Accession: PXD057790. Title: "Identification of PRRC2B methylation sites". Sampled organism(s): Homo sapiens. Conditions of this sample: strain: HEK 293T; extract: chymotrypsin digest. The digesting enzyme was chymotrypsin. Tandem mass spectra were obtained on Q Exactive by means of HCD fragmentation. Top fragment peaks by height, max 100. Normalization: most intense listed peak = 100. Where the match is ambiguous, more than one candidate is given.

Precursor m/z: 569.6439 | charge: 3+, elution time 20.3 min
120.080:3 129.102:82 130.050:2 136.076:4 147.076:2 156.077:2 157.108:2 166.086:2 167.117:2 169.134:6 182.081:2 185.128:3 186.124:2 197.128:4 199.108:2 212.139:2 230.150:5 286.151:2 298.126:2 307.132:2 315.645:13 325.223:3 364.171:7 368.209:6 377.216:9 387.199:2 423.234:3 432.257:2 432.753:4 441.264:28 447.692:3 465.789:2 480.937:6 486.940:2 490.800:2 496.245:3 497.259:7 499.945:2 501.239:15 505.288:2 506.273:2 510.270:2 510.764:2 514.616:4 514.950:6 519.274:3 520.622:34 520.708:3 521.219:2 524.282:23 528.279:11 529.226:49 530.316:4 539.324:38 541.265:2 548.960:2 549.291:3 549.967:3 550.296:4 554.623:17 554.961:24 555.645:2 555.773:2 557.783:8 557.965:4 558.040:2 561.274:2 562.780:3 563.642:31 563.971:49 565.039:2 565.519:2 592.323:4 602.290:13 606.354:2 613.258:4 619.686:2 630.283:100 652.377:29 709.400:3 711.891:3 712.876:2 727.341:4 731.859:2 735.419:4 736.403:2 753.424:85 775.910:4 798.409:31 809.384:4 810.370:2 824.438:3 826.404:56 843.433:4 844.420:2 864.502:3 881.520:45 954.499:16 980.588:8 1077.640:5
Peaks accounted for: 166.09 -> y1 +F | 423.23 -> y3 +RT | 524.28 -> y4 +T | 652.38 -> y5 +K | 753.42 -> y6 +T | 377.22 -> y6^2 | 881.52 -> y7 +K | 441.26 -> y7^2 | 980.59 -> y8 +V | 490.80 -> y8^2 | 1077.64 -> y9 +P | 539.32 -> y9^2 | 775.91 -> y13^2 | 286.15 -> b2 +RE | 387.20 -> b3 +T | 501.24 -> b4 +N | 630.28 -> b5 +E | 315.65 -> b5^2 | 727.34 -> b6 +P | 364.17 -> b6^2 | 826.40 -> b7 +V | 954.50 -> b8 +K | 528.28 -> b9^2 +T | 592.32 -> b10^2 +K | 506.27 -> y4-18 | 735.42 -> y6-18 | 736.40 -> y6-17 | 368.21 -> y6-18^2 | 432.26 -> y7-18^2 | 432.75 -> y7-17^2 | 530.32 -> y9-18^2 | 613.26 -> b5-17 | 307.13 -> b5-17^2 | 809.38 -> b7-17 | 519.27 -> b9-18^2 | 711.89 -> b12-18^2 | 602.29 -> a5 | 798.41 -> a7 | 563.64 -> precursor-18^3 | 563.97 -> precursor-17^3 | 169.13 -> internal PV-28 | 197.13 -> internal PV | 212.14 -> internal KT-18 | 230.15 -> internal KT | 325.22 -> internal PVK | 120.08 -> imm F
Suggested sequence: RETNEPVKTKTRTF
Reliability: very strong, 99%
Chemical formula: C73H123N23O24; Calculated monoisotopic mass: 1705.9111 Da; Mass error: -0.7 ppm; Share of listed intensity explained: 67%; Backbone bonds with an ion: 12 of 13; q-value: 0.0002; Protein's organism: Homo sapiens; Residues whose order the peaks leave open: R12-T13